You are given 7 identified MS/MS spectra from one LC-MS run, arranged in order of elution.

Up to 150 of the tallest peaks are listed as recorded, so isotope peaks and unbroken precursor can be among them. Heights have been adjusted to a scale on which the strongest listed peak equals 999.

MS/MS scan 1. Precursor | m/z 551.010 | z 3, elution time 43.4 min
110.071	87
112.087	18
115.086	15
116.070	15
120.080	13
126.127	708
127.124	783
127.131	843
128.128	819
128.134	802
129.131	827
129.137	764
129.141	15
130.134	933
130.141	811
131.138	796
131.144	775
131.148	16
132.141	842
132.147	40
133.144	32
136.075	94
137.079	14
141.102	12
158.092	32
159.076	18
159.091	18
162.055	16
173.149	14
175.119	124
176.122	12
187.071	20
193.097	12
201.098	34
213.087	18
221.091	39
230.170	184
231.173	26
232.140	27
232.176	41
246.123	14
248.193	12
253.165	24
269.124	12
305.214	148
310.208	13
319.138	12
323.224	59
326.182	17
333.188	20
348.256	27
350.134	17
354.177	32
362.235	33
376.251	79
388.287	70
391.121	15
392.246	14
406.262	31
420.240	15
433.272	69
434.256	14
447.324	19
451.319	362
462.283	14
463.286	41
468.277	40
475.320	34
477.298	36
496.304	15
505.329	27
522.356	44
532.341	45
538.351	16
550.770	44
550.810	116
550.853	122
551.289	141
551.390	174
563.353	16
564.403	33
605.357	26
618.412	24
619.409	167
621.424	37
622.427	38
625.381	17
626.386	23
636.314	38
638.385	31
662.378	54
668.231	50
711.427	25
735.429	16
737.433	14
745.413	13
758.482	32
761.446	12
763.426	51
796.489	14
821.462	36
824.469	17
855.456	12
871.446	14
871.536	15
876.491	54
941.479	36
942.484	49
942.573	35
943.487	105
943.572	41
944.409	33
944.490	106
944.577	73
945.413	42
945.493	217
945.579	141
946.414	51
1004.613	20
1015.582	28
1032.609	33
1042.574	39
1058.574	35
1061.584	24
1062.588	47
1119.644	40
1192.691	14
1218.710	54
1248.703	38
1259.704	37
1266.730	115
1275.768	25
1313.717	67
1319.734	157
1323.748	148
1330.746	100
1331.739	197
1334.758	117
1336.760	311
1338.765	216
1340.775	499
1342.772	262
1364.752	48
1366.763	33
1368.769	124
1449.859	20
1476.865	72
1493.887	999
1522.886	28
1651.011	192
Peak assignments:
451.319 y1
522.356 y2
619.409 y3
310.208 y3++
392.246 y8+++
1275.768 y9
638.385 y9++
376.251 b1
477.298 b2
605.357 b3
662.378 b4
763.426 b5
1032.609 b7
505.329 y2-NH3
253.165 y2-NH3++
758.482 y4-NH3
745.413 b5-H2O
1015.582 b7-NH3
348.256 a1
735.429 a5
1004.613 a7
1651.011 precursor
112.087 imm R-NH3
305.214 cleaved tag
126.127 reporter ion
127.124 reporter ion
127.131 reporter ion
128.128 reporter ion
128.134 reporter ion
129.131 reporter ion
129.137 reporter ion
129.141 reporter ion
130.134 reporter ion
130.141 reporter ion
131.138 reporter ion
131.144 reporter ion
131.148 reporter ion
132.141 reporter ion
132.147 reporter ion
133.144 reporter ion
Interpretation: [+304.2071]-ATQGTLRPAK[+304.2071] - 0.90

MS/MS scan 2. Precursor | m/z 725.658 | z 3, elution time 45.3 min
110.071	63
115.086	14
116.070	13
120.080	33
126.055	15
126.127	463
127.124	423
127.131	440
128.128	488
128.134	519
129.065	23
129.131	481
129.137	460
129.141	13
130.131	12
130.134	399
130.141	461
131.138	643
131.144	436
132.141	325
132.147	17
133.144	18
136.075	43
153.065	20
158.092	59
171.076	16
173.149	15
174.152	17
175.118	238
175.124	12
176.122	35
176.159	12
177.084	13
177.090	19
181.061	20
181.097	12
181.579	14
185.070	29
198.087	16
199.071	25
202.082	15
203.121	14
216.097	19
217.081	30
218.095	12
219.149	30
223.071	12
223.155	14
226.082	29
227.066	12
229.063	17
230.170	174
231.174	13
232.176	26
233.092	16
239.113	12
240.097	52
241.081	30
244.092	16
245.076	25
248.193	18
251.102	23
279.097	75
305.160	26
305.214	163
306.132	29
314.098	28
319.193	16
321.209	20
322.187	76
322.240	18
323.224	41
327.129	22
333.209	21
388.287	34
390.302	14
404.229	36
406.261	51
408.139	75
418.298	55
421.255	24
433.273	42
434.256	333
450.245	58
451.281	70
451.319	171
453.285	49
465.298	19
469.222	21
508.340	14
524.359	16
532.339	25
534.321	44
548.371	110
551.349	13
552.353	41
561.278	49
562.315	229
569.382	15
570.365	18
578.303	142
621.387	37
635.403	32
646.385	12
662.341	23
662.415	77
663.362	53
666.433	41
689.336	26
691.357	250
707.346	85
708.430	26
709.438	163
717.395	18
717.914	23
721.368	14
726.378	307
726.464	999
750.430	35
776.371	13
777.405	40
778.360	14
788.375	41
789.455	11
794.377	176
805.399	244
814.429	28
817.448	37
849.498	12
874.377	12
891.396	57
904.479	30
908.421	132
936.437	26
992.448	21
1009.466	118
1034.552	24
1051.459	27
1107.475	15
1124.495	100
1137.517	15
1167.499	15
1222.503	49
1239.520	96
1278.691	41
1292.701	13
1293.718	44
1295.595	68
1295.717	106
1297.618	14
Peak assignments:
175.118 y1
322.187 y2
450.245 y3
578.303 y4
707.346 y5
794.377 y6
908.421 y7
1009.466 y8
1124.495 y9
1239.520 y10
434.256 b1
562.315 b2
691.357 b3
805.399 b4
936.437 b5
1051.459 b6
158.092 y1-NH3
305.160 y2-NH3
561.278 y4-NH3
689.336 y5-H2O
776.371 y6-H2O
891.396 y7-NH3
992.448 y8-NH3
1107.475 y9-NH3
1222.503 y10-NH3
788.375 b4-NH3
406.261 a1
534.321 a2
663.362 a3
777.405 a4
198.087 int TN-H2O
199.071 int DT-H2O
202.082 int NS
216.097 int TN
217.081 int DT
226.082 int EN-H2O
244.092 int EN
120.080 imm F
305.214 cleaved tag
126.127 reporter ion
127.124 reporter ion
127.131 reporter ion
128.128 reporter ion
128.134 reporter ion
129.131 reporter ion
129.137 reporter ion
129.141 reporter ion
130.131 reporter ion
130.134 reporter ion
130.141 reporter ion
131.138 reporter ion
131.144 reporter ion
132.141 reporter ion
132.147 reporter ion
133.144 reporter ion
176.122 y1 M+1
Interpretation: [+304.2071]-EQENMDDTNSEQQFR - 0.99

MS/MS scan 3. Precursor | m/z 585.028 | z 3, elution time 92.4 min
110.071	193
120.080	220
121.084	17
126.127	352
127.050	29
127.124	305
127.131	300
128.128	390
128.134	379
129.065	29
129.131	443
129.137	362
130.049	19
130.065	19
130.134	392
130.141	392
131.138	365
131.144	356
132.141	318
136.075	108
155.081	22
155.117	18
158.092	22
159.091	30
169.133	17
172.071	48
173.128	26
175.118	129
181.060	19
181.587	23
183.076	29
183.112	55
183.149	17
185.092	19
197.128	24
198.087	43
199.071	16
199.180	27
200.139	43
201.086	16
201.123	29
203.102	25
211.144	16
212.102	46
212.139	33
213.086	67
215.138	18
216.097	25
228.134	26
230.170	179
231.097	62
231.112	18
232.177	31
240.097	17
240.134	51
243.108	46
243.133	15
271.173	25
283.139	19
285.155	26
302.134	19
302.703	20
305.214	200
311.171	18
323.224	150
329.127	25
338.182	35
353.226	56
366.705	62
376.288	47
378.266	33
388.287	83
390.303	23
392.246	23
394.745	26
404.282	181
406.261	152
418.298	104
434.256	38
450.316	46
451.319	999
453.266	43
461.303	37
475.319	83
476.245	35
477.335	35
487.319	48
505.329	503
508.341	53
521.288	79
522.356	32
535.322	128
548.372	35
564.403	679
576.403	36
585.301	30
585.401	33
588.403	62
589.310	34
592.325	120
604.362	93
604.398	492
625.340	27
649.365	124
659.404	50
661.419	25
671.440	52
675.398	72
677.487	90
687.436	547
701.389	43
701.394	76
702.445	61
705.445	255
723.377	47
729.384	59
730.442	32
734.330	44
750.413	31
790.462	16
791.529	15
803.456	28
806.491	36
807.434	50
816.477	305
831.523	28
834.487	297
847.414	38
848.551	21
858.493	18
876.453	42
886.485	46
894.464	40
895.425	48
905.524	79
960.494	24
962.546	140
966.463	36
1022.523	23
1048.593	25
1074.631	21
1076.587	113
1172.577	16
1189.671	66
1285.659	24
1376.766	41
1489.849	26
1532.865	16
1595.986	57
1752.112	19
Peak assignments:
451.319 y1
564.403 y2
677.487 y3
791.529 y4
848.551 y5
406.261 b1
505.329 b2
604.398 b3
705.445 b4
834.487 b5
905.524 b6
962.546 b7
1076.587 b8
1189.671 b9
831.523 y5-NH3
487.319 b2-H2O
687.436 b4-H2O
816.477 b5-H2O
378.266 a1
477.335 a2
576.403 a3
806.491 a5
1048.593 a8
129.065 int AG
172.071 int GN
173.128 int VT-CO
183.076 int EA-H2O
183.112 int VT-H2O
200.139 int NL-CO
201.086 int EA
201.123 int VT
203.102 int TE-CO
213.086 int TE-H2O
228.134 int NL
231.097 int TE
243.108 int AGN
285.155 int GNL
302.134 int TEA
305.214 cleaved tag
126.127 reporter ion
127.124 reporter ion
127.131 reporter ion
128.128 reporter ion
128.134 reporter ion
129.131 reporter ion
129.137 reporter ion
130.134 reporter ion
130.141 reporter ion
131.138 reporter ion
131.144 reporter ion
132.141 reporter ion
Interpretation: [+304.2071]-TVVTEAGNLLK[+304.2071] - 0.99

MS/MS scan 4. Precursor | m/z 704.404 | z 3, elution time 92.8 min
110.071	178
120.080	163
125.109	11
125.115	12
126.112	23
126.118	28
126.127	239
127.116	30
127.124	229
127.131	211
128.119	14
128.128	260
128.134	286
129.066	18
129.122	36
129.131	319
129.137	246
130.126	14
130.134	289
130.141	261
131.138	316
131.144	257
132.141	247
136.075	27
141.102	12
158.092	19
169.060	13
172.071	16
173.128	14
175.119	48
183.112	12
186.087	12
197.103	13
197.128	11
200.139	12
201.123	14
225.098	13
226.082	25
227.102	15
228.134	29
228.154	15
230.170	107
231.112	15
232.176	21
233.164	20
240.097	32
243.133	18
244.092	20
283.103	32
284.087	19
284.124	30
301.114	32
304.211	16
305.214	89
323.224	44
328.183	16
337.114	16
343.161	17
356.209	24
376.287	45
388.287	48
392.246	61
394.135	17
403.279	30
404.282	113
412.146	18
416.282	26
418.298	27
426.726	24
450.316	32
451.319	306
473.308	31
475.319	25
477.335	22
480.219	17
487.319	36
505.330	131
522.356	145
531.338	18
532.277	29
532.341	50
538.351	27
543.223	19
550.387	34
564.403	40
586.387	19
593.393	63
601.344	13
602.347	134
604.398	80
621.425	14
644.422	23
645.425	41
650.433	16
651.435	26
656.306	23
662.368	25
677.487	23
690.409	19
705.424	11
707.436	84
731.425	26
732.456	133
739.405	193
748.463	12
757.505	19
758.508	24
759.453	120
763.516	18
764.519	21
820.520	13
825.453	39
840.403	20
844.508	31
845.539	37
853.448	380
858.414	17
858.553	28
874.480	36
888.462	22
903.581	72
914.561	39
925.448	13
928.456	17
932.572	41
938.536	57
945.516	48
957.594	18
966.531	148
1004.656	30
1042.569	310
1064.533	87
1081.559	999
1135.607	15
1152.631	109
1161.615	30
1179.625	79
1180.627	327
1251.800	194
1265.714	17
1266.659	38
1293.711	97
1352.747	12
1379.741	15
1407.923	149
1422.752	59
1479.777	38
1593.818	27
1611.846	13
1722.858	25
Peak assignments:
175.119 y1
759.453 y6
874.480 y7
945.516 y8
1042.569 y9
1179.625 y10
1266.659 y11
1379.741 y12
404.282 b1
505.330 b2
604.398 b3
732.456 b4
845.539 b5
932.572 b6
1352.747 b10
1611.846 b12
158.092 y1-NH3
1161.615 y10-H2O
487.319 b2-H2O
586.387 b3-H2O
914.561 b6-H2O
376.287 a1
477.335 a2
284.124 int PAD
543.223 int PADMQ
656.306 int PADMQL
110.071 imm H
305.214 cleaved tag
126.118 reporter ion
126.127 reporter ion
127.124 reporter ion
127.131 reporter ion
128.128 reporter ion
128.134 reporter ion
129.131 reporter ion
129.137 reporter ion
130.134 reporter ion
130.141 reporter ion
131.138 reporter ion
131.144 reporter ion
132.141 reporter ion
Interpretation: [+304.2071]-VTVQLSHPADMQLVLR - 0.99
Likely co-fragmented peptide: [+304.2071]-VAGILTVK[+304.2071], 2+, precursor 704.97. Ions: y1 451.319, b2 475.319, b3 532.341, y2 550.387, b4 645.425, y3 651.435, b5 758.508, y4 764.519

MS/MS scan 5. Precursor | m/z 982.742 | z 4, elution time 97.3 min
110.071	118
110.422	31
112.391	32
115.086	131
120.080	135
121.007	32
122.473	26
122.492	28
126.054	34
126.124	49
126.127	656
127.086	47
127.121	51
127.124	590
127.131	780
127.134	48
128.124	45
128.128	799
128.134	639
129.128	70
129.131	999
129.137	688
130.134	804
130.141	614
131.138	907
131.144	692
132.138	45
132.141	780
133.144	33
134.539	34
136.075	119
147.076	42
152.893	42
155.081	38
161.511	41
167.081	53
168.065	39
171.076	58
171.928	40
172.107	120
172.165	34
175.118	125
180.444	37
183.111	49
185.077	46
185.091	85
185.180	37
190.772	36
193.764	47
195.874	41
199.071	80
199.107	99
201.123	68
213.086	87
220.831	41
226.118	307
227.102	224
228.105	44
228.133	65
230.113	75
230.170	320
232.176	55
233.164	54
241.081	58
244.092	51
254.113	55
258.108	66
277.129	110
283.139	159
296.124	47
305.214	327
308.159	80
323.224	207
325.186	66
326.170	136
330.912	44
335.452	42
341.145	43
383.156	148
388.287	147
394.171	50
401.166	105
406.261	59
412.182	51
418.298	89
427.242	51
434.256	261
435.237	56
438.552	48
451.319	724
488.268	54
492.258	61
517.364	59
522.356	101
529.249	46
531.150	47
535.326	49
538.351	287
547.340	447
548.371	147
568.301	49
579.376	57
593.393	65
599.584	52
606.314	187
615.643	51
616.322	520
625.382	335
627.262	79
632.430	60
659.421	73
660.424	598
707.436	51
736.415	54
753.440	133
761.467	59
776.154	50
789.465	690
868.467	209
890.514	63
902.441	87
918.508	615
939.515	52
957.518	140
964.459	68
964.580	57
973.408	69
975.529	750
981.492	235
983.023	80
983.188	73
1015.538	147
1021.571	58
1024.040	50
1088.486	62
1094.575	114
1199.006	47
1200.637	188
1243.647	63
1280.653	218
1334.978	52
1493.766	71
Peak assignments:
451.319 y1
538.351 y2
625.382 y3
753.440 y4
868.467 y5
1015.538 y6
1243.647 y8
434.256 b1
547.340 b2
660.424 b3
789.465 b4
918.508 b5
975.529 b6
1200.637 b8
736.415 y4-NH3
957.518 b6-H2O
406.261 a1
632.430 a3
761.467 a4
890.514 a5
127.086 int GP-CO
155.081 int GP
167.081 int PS-H2O
185.091 int PS
199.107 int EP-CO
226.118 int PQ
227.102 int EP
228.133 int QV
230.113 int TQ
244.092 int DQ
258.108 int QE
283.139 int GPQ
308.159 int PEV-H2O
325.186 int PQV
326.170 int PEV
401.166 int PSSE
412.182 int EGPQ
627.262 int PSSEPE
120.080 imm F
305.214 cleaved tag
126.124 reporter ion
126.127 reporter ion
127.121 reporter ion
127.124 reporter ion
127.131 reporter ion
127.134 reporter ion
128.124 reporter ion
128.128 reporter ion
128.134 reporter ion
129.128 reporter ion
129.131 reporter ion
129.137 reporter ion
130.134 reporter ion
130.141 reporter ion
131.138 reporter ion
131.144 reporter ion
132.138 reporter ion
132.141 reporter ion
133.144 reporter ion
228.105 int EP M+1
Interpretation: [+304.2071]-ELLEEGPQVQPSSEPEVSSTQEDLFDQSSK[+304.2071] - 0.90

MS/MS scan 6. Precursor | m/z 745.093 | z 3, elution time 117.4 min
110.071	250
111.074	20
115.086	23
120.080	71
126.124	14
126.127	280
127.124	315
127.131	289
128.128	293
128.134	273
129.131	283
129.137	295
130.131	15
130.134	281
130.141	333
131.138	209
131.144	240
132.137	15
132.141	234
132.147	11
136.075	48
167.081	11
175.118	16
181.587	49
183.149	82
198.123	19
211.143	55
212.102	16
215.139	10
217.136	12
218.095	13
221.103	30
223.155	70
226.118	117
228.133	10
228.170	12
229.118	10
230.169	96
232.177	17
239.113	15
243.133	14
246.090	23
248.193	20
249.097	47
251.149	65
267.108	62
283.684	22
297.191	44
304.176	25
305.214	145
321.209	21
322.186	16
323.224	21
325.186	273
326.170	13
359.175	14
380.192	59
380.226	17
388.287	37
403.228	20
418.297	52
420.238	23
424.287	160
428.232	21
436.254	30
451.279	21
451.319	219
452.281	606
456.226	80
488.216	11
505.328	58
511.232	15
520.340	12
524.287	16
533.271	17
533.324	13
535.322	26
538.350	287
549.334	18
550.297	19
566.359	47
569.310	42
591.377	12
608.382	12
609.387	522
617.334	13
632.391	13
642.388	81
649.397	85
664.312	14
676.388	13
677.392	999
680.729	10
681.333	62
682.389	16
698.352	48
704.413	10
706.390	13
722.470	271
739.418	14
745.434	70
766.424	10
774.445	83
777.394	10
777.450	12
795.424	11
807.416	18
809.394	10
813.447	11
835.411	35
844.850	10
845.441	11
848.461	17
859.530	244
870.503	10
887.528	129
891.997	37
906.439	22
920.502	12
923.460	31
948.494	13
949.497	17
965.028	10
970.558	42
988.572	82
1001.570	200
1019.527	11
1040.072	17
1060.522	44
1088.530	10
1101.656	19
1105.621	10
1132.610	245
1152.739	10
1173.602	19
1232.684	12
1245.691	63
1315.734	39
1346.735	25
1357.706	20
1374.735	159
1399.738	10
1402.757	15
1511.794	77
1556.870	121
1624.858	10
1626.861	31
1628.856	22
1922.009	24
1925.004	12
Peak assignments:
451.319 y1
538.350 y2
609.387 y3
722.470 y4
859.530 y5
988.572 y6
1101.656 y7
1232.684 y8
1346.735 y9
1556.870 y11
452.281 b1
549.334 b2
677.392 b3
774.445 b4
887.528 b5
1001.570 b6
1132.610 b7
1245.691 b8
1374.735 b9
1511.794 b10
848.461 b12++
520.340 y2-H2O
591.377 y3-H2O
970.558 y6-H2O
870.503 b5-NH3
1357.706 b9-NH3
424.287 a1
649.397 a3
739.418 precursor-NH3+++
183.149 int PL-CO
198.123 int PQ-CO
211.143 int PL
215.139 int LE-CO
218.095 int NM-CO
223.155 int HL-CO
226.118 int PQ
228.133 int LN
239.113 int EH-CO
243.133 int LE
246.090 int NM
249.097 int EH-H2O
251.149 int HL
267.108 int EH
322.186 int HLA
325.186 int PLN
359.175 int LNM
380.192 int LEH
436.254 int PQPL
456.226 int PLNM
488.216 int NMLE
511.232 int MLEH
550.297 int PQPLN
569.310 int PLNML
681.333 int PQPLNM
698.352 int PLNMLE
110.071 imm H
120.080 imm F
305.214 cleaved tag
126.124 reporter ion
126.127 reporter ion
127.124 reporter ion
127.131 reporter ion
128.128 reporter ion
128.134 reporter ion
129.131 reporter ion
129.137 reporter ion
130.131 reporter ion
130.134 reporter ion
130.141 reporter ion
131.138 reporter ion
131.144 reporter ion
132.137 reporter ion
132.141 reporter ion
132.147 reporter ion
111.074 imm H M+1
Interpretation: [+304.2071]-FPQPLNMLEHLASK[+304.2071] - 0.99

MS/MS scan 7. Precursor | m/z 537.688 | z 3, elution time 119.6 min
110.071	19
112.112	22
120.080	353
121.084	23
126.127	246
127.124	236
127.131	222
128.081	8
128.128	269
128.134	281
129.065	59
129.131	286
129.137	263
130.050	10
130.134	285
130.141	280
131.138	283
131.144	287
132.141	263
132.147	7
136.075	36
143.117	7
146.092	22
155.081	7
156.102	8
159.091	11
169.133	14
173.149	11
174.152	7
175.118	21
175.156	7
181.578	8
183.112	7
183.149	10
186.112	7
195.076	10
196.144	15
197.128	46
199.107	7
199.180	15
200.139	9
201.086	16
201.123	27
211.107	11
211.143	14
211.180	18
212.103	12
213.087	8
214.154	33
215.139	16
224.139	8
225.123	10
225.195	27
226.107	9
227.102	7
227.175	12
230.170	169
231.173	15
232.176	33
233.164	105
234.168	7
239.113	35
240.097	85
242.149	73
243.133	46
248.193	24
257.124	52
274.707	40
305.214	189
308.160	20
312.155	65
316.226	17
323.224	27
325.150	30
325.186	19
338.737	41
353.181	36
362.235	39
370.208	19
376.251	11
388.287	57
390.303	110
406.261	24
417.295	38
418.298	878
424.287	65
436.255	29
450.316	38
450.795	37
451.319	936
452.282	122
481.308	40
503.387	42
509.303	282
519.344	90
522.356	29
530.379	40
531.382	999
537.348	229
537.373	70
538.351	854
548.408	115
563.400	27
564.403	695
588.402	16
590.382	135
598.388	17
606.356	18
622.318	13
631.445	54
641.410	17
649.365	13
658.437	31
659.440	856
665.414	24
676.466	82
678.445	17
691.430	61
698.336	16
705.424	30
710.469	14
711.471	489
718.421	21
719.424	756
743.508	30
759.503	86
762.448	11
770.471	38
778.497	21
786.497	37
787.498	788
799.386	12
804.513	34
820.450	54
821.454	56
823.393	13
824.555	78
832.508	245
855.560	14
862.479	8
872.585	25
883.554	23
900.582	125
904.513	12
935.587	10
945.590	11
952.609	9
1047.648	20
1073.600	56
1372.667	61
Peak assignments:
451.319 y1
564.403 y2
711.471 y3
824.555 y4
952.609 y5
418.298 b1
531.382 b2
659.440 b3
787.498 b4
900.582 b5
1047.648 b6
935.587 y5-NH3
770.471 b4-NH3
883.554 b5-NH3
390.303 a1
503.387 a2
631.445 a3
759.503 a4
872.585 a5
214.154 int LQ-CO
242.149 int LQ
257.124 int QQ
370.208 int LQQ
120.080 imm F
305.214 cleaved tag
126.127 reporter ion
127.124 reporter ion
127.131 reporter ion
128.128 reporter ion
128.134 reporter ion
129.131 reporter ion
129.137 reporter ion
130.134 reporter ion
130.141 reporter ion
131.138 reporter ion
131.144 reporter ion
132.141 reporter ion
132.147 reporter ion
121.084 imm F M+1
Interpretation: [+304.2071]-LLQQLFLK[+304.2071] - 0.99

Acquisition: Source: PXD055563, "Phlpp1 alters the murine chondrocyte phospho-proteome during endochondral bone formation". The sample under study is from Mus musculus. Experimental condition: material: chondrocytes; extract: total protein (unenriched); fraction: 11. The digesting enzyme was trypsin. The instrument used was Orbitrap Fusion Lumos.